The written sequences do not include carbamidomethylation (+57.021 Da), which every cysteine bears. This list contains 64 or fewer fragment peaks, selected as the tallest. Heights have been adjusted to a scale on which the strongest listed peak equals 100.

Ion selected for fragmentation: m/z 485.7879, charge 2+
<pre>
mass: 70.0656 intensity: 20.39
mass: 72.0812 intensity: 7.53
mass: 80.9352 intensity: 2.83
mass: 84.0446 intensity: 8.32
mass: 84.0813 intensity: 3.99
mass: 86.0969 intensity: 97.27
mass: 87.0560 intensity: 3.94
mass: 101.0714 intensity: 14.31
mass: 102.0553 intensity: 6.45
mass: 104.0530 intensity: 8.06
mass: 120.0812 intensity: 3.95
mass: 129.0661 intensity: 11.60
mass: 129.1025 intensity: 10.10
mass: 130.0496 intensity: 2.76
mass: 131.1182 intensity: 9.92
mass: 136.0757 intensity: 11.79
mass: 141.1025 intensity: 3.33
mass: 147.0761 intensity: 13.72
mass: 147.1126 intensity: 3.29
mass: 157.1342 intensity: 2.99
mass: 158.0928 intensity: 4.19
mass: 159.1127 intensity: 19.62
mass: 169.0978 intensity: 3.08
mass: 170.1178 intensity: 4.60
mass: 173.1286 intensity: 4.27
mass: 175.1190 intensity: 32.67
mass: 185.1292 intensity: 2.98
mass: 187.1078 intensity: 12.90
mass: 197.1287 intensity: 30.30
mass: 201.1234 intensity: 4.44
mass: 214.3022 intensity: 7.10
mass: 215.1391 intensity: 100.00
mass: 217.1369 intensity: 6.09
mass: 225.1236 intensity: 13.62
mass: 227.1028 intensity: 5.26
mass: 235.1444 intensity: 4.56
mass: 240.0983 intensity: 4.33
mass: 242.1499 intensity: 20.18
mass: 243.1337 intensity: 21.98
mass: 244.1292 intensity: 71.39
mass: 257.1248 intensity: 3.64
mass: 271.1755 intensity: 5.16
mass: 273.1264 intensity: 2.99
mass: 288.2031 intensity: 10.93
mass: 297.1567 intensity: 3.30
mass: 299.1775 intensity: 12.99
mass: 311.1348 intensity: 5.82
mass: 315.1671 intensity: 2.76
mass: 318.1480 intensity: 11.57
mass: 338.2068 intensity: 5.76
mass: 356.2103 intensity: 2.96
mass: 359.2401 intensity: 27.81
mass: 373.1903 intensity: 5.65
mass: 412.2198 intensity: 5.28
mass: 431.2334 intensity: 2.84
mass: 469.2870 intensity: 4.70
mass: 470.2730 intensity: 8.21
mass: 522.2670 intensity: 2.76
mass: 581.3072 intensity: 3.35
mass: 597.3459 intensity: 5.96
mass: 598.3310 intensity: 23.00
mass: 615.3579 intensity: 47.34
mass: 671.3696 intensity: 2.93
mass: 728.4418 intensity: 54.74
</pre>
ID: EILQQALR
Confidence: 99%
Runners-up: none
Formula: C42H75N13O13
Monoisotopic mass: 969.5607 Da
Precursor mass error: +0.5 ppm
Matched intensity: 59%
Bonds covered: 5 of 7
Source protein: Retinol-binding protein 3 (Rbp3, P49194)
Protein positions: 1226-1233
Taxon: Mus musculus
Residues the ladder does not order: E1-I2
Annotation: 175.1190 y(1), 288.2031 y(2), 359.2401 y(3), 615.3579 y(5), 728.4418 y(6), 243.1337 b(2), 158.0928 y(1)-NH3, 271.1755 y(2)-NH3, 469.2870 y(4)-H2O, 470.2730 y(4)-NH3, 598.3310 y(5)-NH3, 356.2103 y(6)-NH3²⁺, 225.1236 b(2)-H2O, 338.2068 b(3)-H2O, 102.0553 a(1), 215.1391 a(2), 157.1342 int(AL-CO), 185.1292 int(AL), 242.1499 int(LQ), 257.1248 int(QQ), 84.0446 E-H2O immonium, 86.0969 L/I immonium, 101.0714 Q immonium

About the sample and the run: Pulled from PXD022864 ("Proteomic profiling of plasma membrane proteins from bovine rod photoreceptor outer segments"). The study covers Bos taurus and Mus musculus. Recorded for this sample: material: retina serial section; section number: 2. Proteolysis was carried out with trypsin. Which instrument and fragmentation? Q Exactive HF and HCD.